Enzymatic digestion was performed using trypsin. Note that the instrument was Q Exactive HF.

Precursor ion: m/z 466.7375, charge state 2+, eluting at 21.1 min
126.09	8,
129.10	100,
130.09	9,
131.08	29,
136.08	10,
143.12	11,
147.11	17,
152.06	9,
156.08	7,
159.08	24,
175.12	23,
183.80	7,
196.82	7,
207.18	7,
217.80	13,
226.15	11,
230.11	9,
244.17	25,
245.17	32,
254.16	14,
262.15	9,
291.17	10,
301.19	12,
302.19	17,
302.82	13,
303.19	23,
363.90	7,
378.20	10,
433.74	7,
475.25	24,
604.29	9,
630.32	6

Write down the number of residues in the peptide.
10 residues in total.

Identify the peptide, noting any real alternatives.
SAAVEPSSGK
Confidence in the match: confident

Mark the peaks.
y1-H2O (129.10) | y1-NH3 (130.09) | a2 (131.08) | y1 (147.11) | b2 (159.08) | b3 (230.11) | y3 (291.17) | y4 (378.20) | y5 (475.25) | y6 (604.29)

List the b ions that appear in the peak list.
b2 and b3.

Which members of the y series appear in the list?
y1, y3, y4, y5 and y6.

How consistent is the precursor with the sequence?
Calculated m/z: 466.7378; error: -0.7 ppm.